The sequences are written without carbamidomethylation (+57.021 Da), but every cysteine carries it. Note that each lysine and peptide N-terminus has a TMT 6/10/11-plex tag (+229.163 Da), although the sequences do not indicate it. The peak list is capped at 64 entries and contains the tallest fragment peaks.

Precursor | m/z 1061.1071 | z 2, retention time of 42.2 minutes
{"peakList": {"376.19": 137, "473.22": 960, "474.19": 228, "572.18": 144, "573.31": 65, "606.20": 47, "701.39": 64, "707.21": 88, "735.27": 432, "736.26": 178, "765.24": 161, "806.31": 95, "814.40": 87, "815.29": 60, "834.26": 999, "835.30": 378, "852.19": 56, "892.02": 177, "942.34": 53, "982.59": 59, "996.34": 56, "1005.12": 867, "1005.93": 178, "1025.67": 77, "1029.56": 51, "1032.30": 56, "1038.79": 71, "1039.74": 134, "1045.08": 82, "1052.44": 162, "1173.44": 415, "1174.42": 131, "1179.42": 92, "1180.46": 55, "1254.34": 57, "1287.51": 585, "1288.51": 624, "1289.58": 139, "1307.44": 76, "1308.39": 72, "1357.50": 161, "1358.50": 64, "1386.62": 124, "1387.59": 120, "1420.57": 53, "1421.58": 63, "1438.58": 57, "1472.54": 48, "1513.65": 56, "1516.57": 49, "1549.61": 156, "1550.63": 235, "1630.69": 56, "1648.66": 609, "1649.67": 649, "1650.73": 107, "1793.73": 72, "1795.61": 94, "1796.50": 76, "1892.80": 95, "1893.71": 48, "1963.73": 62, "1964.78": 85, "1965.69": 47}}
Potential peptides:
  VYNEVPTFQLEVPK, secure
Modifications: only the fixed ones; Explained intensity: 60%; Cleavages seen: 10 of 13; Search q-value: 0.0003; From protein: DnaJ homolog subfamily C member 13 (DNAJC13, O75165); Position in protein: 1695-1708; Taxon: Homo sapiens; Precursor neutral mass: 2120.200 Da; Stretches of unproven order: V1-N3, P6-T7
Ion assignments:
834.26  b5+
473.22  y2+
1649.67  b12+ iso1
1648.66  b12+
1287.51  y9+
735.27  b4+
1173.44  y8-NH3+
835.30  b5+ iso1
736.26  b4+ iso1
1549.61  b11+
572.18  y3+
376.19  y1+
1174.42  y8-NH3+ iso1
1386.62  y10+
1387.59  y10+ iso1
806.31  a5+
1179.42  b8+
707.21  a4+
814.40  y5+
1307.44  b9+
1308.39  b9+ iso1
573.31  y3+ iso1
701.39  y4+
1032.30  b7+
1630.69  b12-H2O+
1180.46  b8+ iso1
1420.57  b10+
942.34  y6+
606.20  b3+

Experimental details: Species sampled: Homo sapiens. Experimental condition: material: cultured cells (cell lysate); medium: RPMI with 10% FBS. The peptides result from digestion with trypsin. The spectra come from Orbitrap Fusion Lumos, and fragmentation was by CID. Expect fragment mass errors of up to 0.5 m/z.